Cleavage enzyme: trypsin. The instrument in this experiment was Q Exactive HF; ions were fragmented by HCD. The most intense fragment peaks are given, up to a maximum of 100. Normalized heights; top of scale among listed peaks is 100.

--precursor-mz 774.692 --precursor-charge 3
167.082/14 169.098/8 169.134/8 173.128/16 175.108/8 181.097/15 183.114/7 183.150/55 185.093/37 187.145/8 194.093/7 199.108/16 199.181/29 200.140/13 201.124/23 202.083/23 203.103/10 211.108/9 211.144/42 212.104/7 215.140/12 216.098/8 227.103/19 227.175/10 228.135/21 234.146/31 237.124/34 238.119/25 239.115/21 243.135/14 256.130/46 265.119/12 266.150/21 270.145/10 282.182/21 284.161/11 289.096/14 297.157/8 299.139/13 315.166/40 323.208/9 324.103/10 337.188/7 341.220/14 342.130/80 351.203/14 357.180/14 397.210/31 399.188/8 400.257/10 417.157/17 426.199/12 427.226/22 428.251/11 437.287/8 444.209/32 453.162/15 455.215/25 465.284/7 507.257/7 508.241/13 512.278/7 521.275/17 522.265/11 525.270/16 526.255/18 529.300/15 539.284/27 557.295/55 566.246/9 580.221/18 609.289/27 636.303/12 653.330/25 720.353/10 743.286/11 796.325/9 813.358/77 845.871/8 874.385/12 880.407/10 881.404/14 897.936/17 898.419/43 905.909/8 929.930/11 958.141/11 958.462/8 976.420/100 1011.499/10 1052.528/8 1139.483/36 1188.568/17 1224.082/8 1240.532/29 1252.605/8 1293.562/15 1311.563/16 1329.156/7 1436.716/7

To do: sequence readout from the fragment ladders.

Precursor record: m/z 774.692 | charge 3+ | neutral mass 2321.054 Da.

y series, read from the C-terminus, beginning at water plus a proton (19.018):
y2 234.146: +215.128 = a gap (could be K + S, in either order)
y3 397.210: +163.064 = Y
y4 525.270: +128.060 = Q
y5 653.330: +128.060 = Q
y6 813.358: +160.028 = C(+57.02)
y7 976.420: +163.062 = Y
y8 1139.483: +163.063 = Y
y9 1240.532: +101.049 = T
y10 1311.563: +71.031 = A
MH+ - last y ion: 1010.50 = residues not identified by this step

b ions: N-terminus first, starting mass one proton (1.007):
b2 201.124: +200.117 = a gap (could be L/I + S, or T + V, in either order)
b3 315.166: +114.042 = N
b4 428.251: +113.085 = L/I
b5 557.295: +129.044 = E
b(n) 898.419: +341.124 = residues not identified by this step
b(n) 1011.499: +113.080 = L/I

That gives <gap 200.117>NLE<gap 341.124>LATYYC[+57.0215]QQY<gap 215.128>; these steps do not settle the rest. L stands for leucine or isoleucine, which have the same mass.

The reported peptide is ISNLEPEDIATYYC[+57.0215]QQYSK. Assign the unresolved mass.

IS weighs 200.116, for the gap of 200.117.
PED weighs 341.122, for the gap of 341.124.
SK weighs 215.127, for the gap of 215.128.
Peptide mass: 2321.052 Da (calculated).

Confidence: confident
Annotated peaks: 173.128 a2, 183.114 b2-H2O, 199.108 y3 2+, 201.124 b2, 234.146 y2, 297.157 b3-H2O, 315.166 b3, 342.130 internal-PED, 357.180 internal-NLE, 397.210 y3, 400.257 a4, 417.157 internal-C[+57.0215]QQ, 428.251 b4, 444.209 internal-SNLE, 455.215 internal-PEDI, 507.257 y4-H2O, 508.241 y4-NH3, 525.270 y4, 526.255 internal-PEDIA, 529.300 a5, 539.284 b5-H2O, 557.295 b5, 580.221 internal-YC[+57.0215]QQ, 636.303 y5-NH3, 653.330 y5, 796.325 y6-NH3, 813.358 y6, 874.385 y14-H2O 2+, 880.407 b8-H2O, 898.419 b8, 976.420 y7, 1011.499 b9, 1139.483 y8, 1240.532 y9, 1293.562 y10-H2O, 1311.563 y10